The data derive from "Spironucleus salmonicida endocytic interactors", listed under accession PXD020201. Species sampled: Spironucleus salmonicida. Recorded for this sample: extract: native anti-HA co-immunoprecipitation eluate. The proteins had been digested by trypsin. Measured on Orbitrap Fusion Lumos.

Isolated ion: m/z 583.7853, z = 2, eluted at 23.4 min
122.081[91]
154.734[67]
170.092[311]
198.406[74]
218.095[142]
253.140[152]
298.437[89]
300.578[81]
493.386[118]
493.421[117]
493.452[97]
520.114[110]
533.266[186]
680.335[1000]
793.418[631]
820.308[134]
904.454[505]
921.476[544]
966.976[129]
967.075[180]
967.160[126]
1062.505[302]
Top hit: NMQIFSQGNK
Confidence in the match: 0.90
Close rivals: none
Modified residues: none
Calculated monoisotopic mass: 1165.5550 Da
Error: +0.9 ppm
Bonds covered: 4 of 9
From protein: Kinesin-like protein (SS50377_17328, V6LES0)
Location: 262-271
Assigned peaks: 218.095: a2, 533.266: y5, 680.335: y6, 793.418: y7, 904.454: y8-NH3, 921.476: y8